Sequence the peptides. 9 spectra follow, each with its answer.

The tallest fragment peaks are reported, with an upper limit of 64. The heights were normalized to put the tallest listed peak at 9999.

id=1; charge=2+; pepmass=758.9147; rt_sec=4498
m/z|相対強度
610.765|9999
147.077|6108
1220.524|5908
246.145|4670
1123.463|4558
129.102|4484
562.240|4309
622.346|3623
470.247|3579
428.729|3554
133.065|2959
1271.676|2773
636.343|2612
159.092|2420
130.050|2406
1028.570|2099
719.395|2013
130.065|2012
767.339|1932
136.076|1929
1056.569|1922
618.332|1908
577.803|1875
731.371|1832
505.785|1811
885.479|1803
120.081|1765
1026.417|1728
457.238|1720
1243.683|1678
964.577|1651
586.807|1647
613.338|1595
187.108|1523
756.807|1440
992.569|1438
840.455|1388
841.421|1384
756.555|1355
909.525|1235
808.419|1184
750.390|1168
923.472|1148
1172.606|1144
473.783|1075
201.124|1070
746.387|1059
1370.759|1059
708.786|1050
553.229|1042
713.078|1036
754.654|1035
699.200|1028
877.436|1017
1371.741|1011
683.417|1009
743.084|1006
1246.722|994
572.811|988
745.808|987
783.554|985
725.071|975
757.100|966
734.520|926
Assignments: {"y1-17": 130.050, "y1": 147.077, "immonium W": 159.092, "y2": 246.145, "b10-18(2+)": 577.803, "b10(2+)": 586.807, "b11(2+)": 636.343, "b6": 683.417, "b8": 885.479, "b10": 1172.606, "a11": 1243.683, "b11": 1271.676}
Ranked matches:
#1 DRLGKISDWTVVQ [fairly confident, 90%]

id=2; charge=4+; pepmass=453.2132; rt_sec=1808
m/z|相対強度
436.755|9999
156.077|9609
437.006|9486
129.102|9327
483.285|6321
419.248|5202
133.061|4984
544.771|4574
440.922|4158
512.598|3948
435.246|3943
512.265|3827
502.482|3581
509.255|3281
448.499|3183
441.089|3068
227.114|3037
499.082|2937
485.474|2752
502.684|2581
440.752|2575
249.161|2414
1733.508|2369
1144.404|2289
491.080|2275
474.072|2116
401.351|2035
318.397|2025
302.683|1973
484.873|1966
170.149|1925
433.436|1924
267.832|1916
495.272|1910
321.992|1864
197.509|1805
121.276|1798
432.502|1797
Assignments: {"y1": 156.077, "y2": 227.114, "b9(2+)": 509.255, "y15(3+)": 512.265, "y15(3+) isotope": 512.598, "b10(2+)": 544.771}
Ranked matches:
#1 DC[Carbamidomethyl]LRASASRAPPADDAH [fairly confident, 90%]

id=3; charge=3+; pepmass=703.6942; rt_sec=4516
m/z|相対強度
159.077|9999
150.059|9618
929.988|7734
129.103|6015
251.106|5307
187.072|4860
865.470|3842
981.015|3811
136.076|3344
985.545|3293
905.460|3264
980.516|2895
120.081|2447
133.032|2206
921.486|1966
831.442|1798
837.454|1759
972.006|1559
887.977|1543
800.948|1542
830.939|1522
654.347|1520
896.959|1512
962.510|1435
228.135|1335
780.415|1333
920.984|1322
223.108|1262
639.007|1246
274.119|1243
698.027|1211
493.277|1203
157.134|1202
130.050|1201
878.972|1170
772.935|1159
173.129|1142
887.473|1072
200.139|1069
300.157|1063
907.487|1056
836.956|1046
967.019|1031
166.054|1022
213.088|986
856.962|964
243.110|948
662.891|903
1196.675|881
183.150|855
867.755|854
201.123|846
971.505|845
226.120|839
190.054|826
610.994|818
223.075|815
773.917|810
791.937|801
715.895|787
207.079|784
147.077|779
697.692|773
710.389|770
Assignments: {"immonium F": 120.081, "y1": 150.059, "a2": 159.077, "b2": 187.072, "internal LN-28": 200.139, "internal LN": 228.135, "internal NQ": 243.110, "y2": 251.106, "b3": 300.157, "b11(2+)": 662.891, "prec-18(3+)": 697.692, "prec-17(3+)": 698.027, "b13-18(2+)": 791.937, "b13(2+)": 800.948, "b14-17(2+)": 856.962, "b14(2+)": 865.470, "y14-17(2+)": 896.959, "y14(2+)": 905.460, "b15-18(2+)": 920.984, "b15-18(2+) isotope": 921.486, "b15(2+)": 929.988, "b16-18(2+)": 971.505, "b16-17(2+)": 972.006, "b16(2+)": 980.516, "b16(2+) isotope": 981.015, "b10": 1196.675}
Ranked matches:
#1 DALNQLKRKEKEFEETM [confident, 99%]

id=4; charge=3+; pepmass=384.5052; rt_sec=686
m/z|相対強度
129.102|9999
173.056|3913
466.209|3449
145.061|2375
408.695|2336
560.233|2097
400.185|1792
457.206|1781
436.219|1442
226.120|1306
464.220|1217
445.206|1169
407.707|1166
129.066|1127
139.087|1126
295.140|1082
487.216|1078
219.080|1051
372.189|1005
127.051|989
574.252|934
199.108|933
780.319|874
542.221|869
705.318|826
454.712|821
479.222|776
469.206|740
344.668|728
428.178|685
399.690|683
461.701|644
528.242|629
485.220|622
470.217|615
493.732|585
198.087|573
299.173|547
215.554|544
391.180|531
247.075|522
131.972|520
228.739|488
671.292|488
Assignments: {"a2": 145.061, "b2": 173.056, "b4": 372.189, "b8-18(2+)": 399.690, "b8-17(2+)": 400.185, "b8(2+)": 408.695, "internal KDSN": 445.206, "y8(2+)": 454.712, "b9-18(2+)": 457.206, "y4": 464.220, "b9(2+)": 466.209, "b5-18": 469.206, "b5": 487.216, "b6": 574.252, "y7": 780.319}
Ranked matches:
#1 DGAKDSNKDMA [confident, 99%]

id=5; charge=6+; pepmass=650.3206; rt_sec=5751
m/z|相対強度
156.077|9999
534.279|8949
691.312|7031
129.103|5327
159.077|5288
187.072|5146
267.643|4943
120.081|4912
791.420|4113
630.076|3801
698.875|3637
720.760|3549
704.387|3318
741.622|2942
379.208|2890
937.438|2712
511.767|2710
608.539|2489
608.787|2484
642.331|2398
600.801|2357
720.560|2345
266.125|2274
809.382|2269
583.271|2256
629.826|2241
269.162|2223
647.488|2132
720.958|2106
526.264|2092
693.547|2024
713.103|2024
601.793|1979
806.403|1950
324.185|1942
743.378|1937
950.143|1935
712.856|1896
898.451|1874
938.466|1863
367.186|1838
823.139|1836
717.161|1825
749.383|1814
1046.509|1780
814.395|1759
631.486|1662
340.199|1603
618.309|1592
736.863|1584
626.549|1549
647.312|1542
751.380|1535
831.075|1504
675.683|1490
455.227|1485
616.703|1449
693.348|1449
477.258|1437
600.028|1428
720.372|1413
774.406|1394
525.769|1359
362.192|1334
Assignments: {"immonium F": 120.081, "y1": 156.077, "a2": 159.077, "b2": 187.072, "internal GHA": 266.125, "y5(2+)": 267.643, "y2": 269.162, "y6(2+)": 324.185, "y3": 340.199, "b7-18(2+)": 367.186, "internal GHAI": 379.208, "y4": 477.258, "b10(2+)": 525.769, "y5": 534.279, "prec-18(6+)": 647.312, "prec-17(6+)": 647.488, "b13(2+)": 691.312, "y7": 704.387, "b7": 751.380, "y8": 791.420, "y23(3+)": 806.403, "b15(2+)": 809.382, "b9": 937.438}
Ranked matches:
#1 DAIHDKAGEISEDVHEKASGFGHAIKDTFSGIGHALH [fairly confident, 90%]

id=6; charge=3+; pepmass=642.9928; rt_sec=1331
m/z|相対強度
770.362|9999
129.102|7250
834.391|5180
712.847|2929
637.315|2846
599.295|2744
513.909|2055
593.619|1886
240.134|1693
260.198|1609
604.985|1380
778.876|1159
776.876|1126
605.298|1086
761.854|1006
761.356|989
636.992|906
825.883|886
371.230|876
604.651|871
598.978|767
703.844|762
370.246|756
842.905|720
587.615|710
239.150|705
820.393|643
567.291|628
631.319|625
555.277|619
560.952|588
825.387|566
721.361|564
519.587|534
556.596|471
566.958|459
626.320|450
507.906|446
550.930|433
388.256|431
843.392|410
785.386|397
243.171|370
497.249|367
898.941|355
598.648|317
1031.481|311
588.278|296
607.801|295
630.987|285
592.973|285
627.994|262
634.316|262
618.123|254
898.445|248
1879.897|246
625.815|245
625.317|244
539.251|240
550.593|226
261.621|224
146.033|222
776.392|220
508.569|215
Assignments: {"y2-17": 243.171, "y2": 260.198, "y3-18": 370.246, "y3-17": 371.230, "y3": 388.256, "b8(2+)": 497.249, "y14(3+)": 566.958, "y14(3+) isotope": 567.291, "y15(3+)": 604.651, "y15(3+) isotope": 604.985, "b10(2+)": 625.815, "prec-18(3+)": 636.992, "b12-18(2+)": 703.844, "b12(2+)": 712.847, "b13-18(2+)": 761.356, "b13-17(2+)": 761.854, "b13(2+)": 770.362, "b14-18(2+)": 825.387, "b14-17(2+)": 825.883, "b14(2+)": 834.391, "b15(2+)": 898.445, "b15(2+) isotope": 898.941}
Ranked matches:
#1 DIRHDRAEKESSDQKL [fairly confident, 90%]

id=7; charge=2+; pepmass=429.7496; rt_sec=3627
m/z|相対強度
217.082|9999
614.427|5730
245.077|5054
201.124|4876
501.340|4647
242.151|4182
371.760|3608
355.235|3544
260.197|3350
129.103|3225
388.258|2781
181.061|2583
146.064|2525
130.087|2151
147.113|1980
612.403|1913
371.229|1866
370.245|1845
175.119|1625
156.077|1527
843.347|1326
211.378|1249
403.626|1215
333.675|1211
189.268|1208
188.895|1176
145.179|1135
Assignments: {"y1-18": 129.103, "y1-17": 130.087, "y1": 147.113, "a2": 217.082, "internal IQ": 242.151, "b2": 245.077, "y2": 260.197, "internal LIQ": 355.235, "y3-18": 370.245, "y3-17": 371.229, "y3": 388.258, "y4": 501.340, "y5": 614.427}
Ranked matches:
#1 DELIQLK [confident, 99%]

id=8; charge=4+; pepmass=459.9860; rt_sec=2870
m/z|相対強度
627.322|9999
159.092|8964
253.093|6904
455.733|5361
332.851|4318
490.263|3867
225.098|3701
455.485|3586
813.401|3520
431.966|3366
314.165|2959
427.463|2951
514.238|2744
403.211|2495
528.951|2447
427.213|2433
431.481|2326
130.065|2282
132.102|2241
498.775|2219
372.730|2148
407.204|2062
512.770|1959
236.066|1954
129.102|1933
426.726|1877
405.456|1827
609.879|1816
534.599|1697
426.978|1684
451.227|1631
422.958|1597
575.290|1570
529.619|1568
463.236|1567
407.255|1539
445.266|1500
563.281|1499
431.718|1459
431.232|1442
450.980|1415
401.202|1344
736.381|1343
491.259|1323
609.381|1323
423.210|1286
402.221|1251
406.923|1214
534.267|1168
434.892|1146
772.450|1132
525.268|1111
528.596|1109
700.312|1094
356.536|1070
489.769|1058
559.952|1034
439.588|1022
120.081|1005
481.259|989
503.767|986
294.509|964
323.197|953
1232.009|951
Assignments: {"y1": 132.102, "immonium W": 159.092, "a2": 225.098, "b2": 253.093, "y5(2+)": 314.165, "y6(2+)": 407.204, "y13(4+)": 431.232, "y13(4+) isotope": 431.481, "prec-18(4+)": 455.485, "prec-17(4+)": 455.733, "b7(2+)": 463.236, "y4": 490.263, "b8-18(2+)": 503.767, "b8(2+)": 512.770, "y12(3+)": 528.951, "y5": 627.322, "y6": 813.401}
Ranked matches:
#1 DHTKRTWVWHRDSL [fairly confident, 90%]

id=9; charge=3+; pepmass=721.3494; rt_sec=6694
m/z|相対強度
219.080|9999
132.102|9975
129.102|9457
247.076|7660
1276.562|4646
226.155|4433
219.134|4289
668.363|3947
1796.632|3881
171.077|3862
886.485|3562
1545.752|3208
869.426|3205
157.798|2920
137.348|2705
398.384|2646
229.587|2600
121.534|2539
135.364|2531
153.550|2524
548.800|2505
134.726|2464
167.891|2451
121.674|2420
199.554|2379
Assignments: {"y1": 132.102, "a2": 219.080, "y2": 219.134, "internal PK": 226.155, "b2": 247.076, "internal PKVDLD": 668.363, "b7": 869.426, "y8": 886.485, "b10": 1276.562}
Ranked matches:
#1 DMLFSKFYEDPKVDLDSL [fairly confident, 90%]

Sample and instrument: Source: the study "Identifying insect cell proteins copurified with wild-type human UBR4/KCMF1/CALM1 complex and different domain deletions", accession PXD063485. The sample comes from Trichoplusia ni. Sample details: strain: High Five cells; material: purified recombinant human UBR4/KCMF1/CALM1 complex with copurified insect proteins; extract: HisTrap affinity and size-exclusion purification. The digesting enzyme was Asp-N. Instrument: Orbitrap Exploris 480, HCD.